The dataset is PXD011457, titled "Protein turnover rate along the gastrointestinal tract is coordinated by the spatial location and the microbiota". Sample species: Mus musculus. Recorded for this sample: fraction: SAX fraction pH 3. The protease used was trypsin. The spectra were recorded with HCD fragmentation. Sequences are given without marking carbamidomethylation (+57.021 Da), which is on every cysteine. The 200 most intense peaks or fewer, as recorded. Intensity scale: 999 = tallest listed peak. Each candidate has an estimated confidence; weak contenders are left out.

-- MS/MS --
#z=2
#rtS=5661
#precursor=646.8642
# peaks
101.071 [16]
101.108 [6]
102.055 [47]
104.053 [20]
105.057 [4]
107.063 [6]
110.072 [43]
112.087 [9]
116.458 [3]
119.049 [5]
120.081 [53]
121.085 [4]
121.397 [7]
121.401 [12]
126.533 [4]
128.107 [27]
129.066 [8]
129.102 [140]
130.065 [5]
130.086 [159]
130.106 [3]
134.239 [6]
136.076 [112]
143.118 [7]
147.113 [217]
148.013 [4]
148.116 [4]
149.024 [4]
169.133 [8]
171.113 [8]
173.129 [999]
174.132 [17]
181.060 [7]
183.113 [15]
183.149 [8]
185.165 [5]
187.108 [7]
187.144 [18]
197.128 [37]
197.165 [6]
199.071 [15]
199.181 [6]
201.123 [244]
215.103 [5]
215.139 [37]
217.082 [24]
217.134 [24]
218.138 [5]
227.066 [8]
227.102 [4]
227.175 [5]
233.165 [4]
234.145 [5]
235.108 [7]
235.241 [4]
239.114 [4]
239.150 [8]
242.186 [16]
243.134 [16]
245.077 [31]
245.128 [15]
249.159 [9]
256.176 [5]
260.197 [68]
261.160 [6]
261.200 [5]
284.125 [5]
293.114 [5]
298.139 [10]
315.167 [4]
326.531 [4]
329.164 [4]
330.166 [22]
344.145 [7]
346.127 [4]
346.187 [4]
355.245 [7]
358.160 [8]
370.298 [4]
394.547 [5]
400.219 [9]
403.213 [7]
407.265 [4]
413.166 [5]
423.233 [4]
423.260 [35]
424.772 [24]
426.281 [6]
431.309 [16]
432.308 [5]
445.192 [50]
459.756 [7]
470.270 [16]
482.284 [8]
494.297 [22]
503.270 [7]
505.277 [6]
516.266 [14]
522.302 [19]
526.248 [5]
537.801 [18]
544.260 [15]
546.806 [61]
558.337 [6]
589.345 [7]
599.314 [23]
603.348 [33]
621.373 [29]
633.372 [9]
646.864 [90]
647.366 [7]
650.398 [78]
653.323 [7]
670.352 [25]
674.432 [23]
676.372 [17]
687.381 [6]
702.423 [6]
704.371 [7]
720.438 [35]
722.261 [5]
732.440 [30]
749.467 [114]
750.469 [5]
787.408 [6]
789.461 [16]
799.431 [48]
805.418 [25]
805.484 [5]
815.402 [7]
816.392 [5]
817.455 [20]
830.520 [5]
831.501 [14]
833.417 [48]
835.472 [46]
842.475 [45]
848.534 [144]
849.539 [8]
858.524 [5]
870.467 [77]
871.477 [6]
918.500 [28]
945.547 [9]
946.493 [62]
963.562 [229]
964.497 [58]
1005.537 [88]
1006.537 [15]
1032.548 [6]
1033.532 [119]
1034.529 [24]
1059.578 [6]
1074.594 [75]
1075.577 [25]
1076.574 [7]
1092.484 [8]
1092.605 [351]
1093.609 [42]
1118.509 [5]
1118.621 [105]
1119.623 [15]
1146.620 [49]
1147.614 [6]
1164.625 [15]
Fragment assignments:
147.11 → y1
260.20 → y2
423.26 → y3
494.30 → y4
650.40 → y5
749.47 → y6
848.53 → y7
424.77 → y7(2+)
963.56 → y8
482.28 → y8(2+)
1092.61 → y9
546.81 → y9(2+)
603.35 → y10(2+)
201.12 → b2
330.17 → b3
445.19 → b4
544.26 → b5
799.43 → b7
400.22 → b7(2+)
870.47 → b8
1033.53 → b9
1146.62 → b10
129.10 → y1-H2O
130.09 → y1-NH3
242.19 → y2-H2O
633.37 → y5-NH3
732.44 → y6-NH3
831.50 → y7-NH3
945.55 → y8-H2O
1074.59 → y9-H2O
1075.58 → y9-NH3
537.80 → y9-H2O(2+)
183.11 → b2-H2O
526.25 → b5-H2O
173.13 → a2
516.27 → a5
842.48 → a8
1005.54 → a9
1118.62 → a10
646.86 → precursor(2+)
187.11 → DV-CO internal
215.10 → DV internal
215.14 → LE-CO internal
217.08 → ED-CO internal
227.07 → ED-H2O internal
235.11 → AY internal
243.13 → LE internal
245.08 → ED internal
256.18 → VR internal
344.15 → EDV internal
355.25 → VVR internal
358.16 → LED internal
426.28 → VVRA internal
470.27 → DVVR internal
101.11 → immonium K
102.06 → immonium E
112.09 → immonium R-NH3
136.08 → immonium Y
130.11 → y1-H2O M+1
148.12 → y1 M+1
174.13 → a2 M+1
261.20 → y2 M+1
647.37 → precursor(2+) M+1
750.47 → y6 M+1
849.54 → y7 M+1
871.48 → b8 M+1
1006.54 → a9 M+1
1034.53 → b9 M+1
1076.57 → y9-NH3 M+1
1093.61 → y9 M+1
1119.62 → a10 M+1
1147.61 → b10 M+1
Top candidate: SLEDVVRAYLK
Est. probability: 99%
Modified residues: none
Monoisotopic mass: 1291.7136 Da
Mass error: +0.2 ppm
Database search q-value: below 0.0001
Organism: Mus musculus
Neutral mass: 1291.714 Da
Stretches of unproven order: none